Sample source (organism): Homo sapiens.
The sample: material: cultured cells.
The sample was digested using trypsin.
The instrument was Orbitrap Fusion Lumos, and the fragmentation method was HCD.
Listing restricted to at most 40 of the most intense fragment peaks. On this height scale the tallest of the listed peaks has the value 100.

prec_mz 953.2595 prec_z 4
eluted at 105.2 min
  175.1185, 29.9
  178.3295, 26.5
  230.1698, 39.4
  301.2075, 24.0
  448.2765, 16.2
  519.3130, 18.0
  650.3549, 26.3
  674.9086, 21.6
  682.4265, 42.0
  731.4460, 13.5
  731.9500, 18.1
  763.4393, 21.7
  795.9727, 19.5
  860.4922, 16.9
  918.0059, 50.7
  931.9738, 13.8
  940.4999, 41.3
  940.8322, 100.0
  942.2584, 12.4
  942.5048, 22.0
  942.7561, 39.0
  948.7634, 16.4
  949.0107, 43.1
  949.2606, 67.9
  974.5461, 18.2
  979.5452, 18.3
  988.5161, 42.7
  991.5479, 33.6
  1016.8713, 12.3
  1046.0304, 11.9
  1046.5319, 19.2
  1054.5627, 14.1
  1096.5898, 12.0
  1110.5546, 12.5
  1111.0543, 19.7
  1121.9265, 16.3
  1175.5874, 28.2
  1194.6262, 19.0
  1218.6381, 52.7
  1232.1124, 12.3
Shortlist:
1. [TMT6plex]-AFAMIIDK[TMT6plex]LEEDISSSMTNSTAASRPPVTLR (0.90)
Molecular formula: C159[13C]8H279N41[15N]2O53S2 | Intensity explained: 75% | Protein's organism: Homo sapiens | Measured neutral mass: 3809.009 Da
Ion assignments: [(175.1185, "y1+"), (230.1698, "intact tag"), (301.2075, "b1+"), (448.2765, "b2+"), (519.3130, "b3+"), (650.3549, "b4+"), (674.9086, "b8++"), (682.4265, "y6+"), (731.4460, "b9++"), (731.9500, "b9++ M+1"), (763.4393, "b5+"), (795.9727, "b10++"), (860.4922, "b11++"), (918.0059, "b12++"), (931.9738, "y18++"), (940.4999, "y24+++"), (940.8322, "y24+++ M+1"), (948.7634, "precursor-H2O++++"), (949.0107, "precursor-NH3++++"), (949.2606, "precursor-NH3++++ M+1"), (974.5461, "b13++"), (988.5161, "y19++"), (991.5479, "b7+"), (1046.0304, "y20++"), (1046.5319, "y20++ M+1"), (1096.5898, "b16-NH3++"), (1110.5546, "y21++"), (1111.0543, "y21++ M+1")]